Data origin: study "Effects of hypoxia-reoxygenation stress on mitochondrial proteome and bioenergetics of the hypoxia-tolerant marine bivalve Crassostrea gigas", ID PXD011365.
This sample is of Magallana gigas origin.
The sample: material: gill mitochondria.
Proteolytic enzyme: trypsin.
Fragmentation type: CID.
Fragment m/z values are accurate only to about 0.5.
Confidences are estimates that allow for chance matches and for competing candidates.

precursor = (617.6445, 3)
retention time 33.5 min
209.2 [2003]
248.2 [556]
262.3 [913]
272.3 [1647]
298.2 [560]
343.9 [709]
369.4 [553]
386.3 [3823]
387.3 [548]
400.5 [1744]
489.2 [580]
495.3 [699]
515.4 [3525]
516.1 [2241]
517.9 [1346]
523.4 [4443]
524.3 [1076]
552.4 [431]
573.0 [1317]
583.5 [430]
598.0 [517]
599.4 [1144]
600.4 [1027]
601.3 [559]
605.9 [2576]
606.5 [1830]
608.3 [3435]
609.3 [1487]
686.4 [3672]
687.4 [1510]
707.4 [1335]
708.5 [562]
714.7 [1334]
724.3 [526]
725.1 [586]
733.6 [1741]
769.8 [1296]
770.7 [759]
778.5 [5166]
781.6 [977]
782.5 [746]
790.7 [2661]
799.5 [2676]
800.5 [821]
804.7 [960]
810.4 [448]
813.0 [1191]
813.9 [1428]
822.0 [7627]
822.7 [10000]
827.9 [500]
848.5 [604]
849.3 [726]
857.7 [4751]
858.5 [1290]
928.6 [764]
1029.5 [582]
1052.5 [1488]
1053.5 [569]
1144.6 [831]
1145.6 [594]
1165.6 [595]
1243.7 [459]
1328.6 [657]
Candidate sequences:
* HASQAIVDTELYHNPR, 99%
Formula: C80H123N25O26; Calculated monoisotopic mass: 1849.9071 Da; Precursor mass error: +2.5 ppm; Bonds covered: 14 of 15; Measured neutral mass: 1849.912 Da
Peak assignments: y2 = 272.3, y3 = 386.3, y4 = 523.4, y4++ = 262.3, y5 = 686.4, y6 = 799.5, y6++ = 400.5, y7 = 928.6, y8 = 1029.5, y8++ = 515.4, y9 = 1144.6, y9++ = 573.0, y10 = 1243.7, y12++ = 714.7, y13++ = 778.5, y14++ = 822.0, y15++ = 857.7, b2 = 209.2, b5 = 495.3, b5++ = 248.2, b6 = 608.3, b7 = 707.4, b10 = 1052.5, b11 = 1165.6, b11++ = 583.5, b13++ = 733.6, b14++ = 790.7, y14-H2O++ = 813.0, b10-H2O++ = 517.9, b14-H2O++ = 781.6, y3 iso1 = 387.3, y4 iso1 = 524.3, b6 iso1 = 609.3, y5 iso1 = 687.4, b7 iso1 = 708.5, y6 iso1 = 800.5, b10 iso1 = 1053.5, y9 iso1 = 1145.6